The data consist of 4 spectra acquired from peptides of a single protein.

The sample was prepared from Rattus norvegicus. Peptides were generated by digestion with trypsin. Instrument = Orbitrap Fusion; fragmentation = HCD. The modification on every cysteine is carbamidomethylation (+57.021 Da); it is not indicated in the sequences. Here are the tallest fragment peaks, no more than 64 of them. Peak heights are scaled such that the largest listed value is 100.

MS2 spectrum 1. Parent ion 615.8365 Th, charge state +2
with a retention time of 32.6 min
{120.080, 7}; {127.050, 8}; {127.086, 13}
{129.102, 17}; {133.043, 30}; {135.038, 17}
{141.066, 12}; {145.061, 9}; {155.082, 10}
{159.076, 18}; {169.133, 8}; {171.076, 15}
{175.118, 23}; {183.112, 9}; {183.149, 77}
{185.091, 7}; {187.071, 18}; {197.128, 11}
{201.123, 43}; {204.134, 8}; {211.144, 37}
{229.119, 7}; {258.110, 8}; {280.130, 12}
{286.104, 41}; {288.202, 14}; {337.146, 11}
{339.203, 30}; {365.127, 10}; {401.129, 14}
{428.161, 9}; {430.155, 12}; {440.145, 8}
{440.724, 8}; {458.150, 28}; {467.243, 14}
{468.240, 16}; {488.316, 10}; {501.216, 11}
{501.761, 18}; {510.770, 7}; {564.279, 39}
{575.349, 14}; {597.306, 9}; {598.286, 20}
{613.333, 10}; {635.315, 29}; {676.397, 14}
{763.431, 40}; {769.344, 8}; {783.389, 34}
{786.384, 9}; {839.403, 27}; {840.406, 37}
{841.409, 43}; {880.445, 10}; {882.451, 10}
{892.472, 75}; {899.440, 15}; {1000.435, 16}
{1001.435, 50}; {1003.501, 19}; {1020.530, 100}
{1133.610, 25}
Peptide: PLQESTSSILR
Confidence: almost certain
Annotated peaks: y9+ 1020.530, a2+ 183.149, y8+ 892.472, y7+ 763.431, b2+ 211.144, b3+ 339.203, y10+ 1133.610, y1+ 175.118, y9-NH3+ 1003.501, y9-H2O++ 501.761, b4+ 468.240, y5+ 575.349, y6+ 676.397, y2+ 288.202, y4+ 488.316, y9++ 510.770

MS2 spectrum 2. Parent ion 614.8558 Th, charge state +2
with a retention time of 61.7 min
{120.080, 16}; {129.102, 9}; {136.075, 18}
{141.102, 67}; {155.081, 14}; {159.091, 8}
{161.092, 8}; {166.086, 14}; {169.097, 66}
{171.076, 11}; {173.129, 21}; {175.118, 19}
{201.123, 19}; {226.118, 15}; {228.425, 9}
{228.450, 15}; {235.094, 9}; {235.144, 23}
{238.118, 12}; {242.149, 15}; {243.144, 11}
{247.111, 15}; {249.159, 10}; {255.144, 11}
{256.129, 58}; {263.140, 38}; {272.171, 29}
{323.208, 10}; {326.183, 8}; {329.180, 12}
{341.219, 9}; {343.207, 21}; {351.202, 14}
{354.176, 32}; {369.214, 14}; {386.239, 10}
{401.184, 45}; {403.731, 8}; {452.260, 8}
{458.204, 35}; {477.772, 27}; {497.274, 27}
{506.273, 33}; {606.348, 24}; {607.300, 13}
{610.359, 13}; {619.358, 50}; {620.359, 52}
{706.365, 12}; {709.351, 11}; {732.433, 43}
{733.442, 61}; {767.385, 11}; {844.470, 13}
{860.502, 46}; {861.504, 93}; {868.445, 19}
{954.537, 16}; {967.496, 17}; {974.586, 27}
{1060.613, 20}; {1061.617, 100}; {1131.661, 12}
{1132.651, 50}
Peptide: PASLQILYAPR
Confidence: almost certain
Annotated peaks: a2+ 141.102, b2+ 169.097, b3+ 256.129, y5+ 619.358, y7+ 860.502, y6+ 732.433, y4+ 506.273, y2+ 272.171, b5+ 497.274, parent-NH3++ 606.348, y3+ 343.207, y9+ 1060.613, y1+ 175.118, immonium Y 136.075, b4-H2O+ 351.202, b4+ 369.214, b6+ 610.359, y10+ 1131.661, int SLQ 329.180, b3-H2O+ 238.118, y2-NH3+ 255.144, a4+ 341.219, y3-NH3+ 326.183

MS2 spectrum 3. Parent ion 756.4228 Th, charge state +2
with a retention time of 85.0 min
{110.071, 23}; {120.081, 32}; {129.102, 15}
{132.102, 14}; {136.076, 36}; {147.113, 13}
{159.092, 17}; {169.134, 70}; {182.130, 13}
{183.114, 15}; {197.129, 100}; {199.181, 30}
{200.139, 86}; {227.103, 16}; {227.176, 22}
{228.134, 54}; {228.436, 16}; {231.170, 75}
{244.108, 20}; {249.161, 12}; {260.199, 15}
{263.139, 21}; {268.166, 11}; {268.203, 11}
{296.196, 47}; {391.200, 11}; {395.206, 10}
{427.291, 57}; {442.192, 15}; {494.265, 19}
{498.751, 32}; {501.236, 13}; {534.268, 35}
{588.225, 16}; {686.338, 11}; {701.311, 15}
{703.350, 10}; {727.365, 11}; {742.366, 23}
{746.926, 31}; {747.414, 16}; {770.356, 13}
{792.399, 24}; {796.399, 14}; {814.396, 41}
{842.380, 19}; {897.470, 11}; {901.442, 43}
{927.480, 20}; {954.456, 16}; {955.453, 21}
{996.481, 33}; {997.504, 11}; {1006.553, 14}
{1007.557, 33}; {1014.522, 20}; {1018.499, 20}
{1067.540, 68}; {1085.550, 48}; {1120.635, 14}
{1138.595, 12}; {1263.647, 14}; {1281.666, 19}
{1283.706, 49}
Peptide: LLTDDGAQLSAPVVL
Confidence: almost certain
Annotated peaks: y2+ 231.170, b11-H2O+ 1067.540, y4+ 427.291, b11+ 1085.550, int PVV 296.196, b8+ 814.396, a2+ 199.181, b2+ 227.176, b9+ 927.480, b13+ 1281.666, parent-H2O++ 747.414, y1+ 132.102, int APV 268.166, b7+ 686.338

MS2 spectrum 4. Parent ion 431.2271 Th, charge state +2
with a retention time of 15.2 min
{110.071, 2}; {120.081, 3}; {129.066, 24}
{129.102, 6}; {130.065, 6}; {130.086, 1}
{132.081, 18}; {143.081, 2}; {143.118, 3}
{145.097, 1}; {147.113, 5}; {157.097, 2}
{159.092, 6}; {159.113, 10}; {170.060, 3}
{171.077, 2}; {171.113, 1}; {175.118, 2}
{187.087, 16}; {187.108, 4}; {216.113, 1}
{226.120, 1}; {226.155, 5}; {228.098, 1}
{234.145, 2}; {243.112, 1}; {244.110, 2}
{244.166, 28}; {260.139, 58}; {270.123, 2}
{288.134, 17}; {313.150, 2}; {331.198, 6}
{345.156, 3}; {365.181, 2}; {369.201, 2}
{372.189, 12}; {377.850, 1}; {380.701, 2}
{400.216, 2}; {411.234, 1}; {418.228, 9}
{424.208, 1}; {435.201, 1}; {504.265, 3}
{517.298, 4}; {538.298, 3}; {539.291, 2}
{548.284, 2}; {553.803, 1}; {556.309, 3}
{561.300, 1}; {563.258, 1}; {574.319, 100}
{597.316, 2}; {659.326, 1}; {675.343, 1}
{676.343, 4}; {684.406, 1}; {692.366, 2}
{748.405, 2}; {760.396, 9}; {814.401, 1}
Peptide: TWGVSSPK
Confidence: almost certain
Annotated peaks: y6+ 574.319, a2+ 260.139, y2+ 244.166, b2+ 288.134, y7-NH3++ 372.189, int VS-CO 159.113, y7+ 760.396, y4+ 418.228, y1-H2O+ 129.102, y3+ 331.198, immonium W 159.092, y1+ 147.113, y2-H2O+ 226.155, y5+ 517.298, int VS 187.108, b3+ 345.156, y6-H2O+ 556.309, y4-H2O+ 400.216, y7++ 380.701, int GV 157.097, b2-H2O+ 270.123, int WG 244.110, y1-NH3+ 130.086, int WG-CO 216.113

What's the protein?
Sialic acid binding Ig like lectin 1 (Siglec1, A0ABK0M248).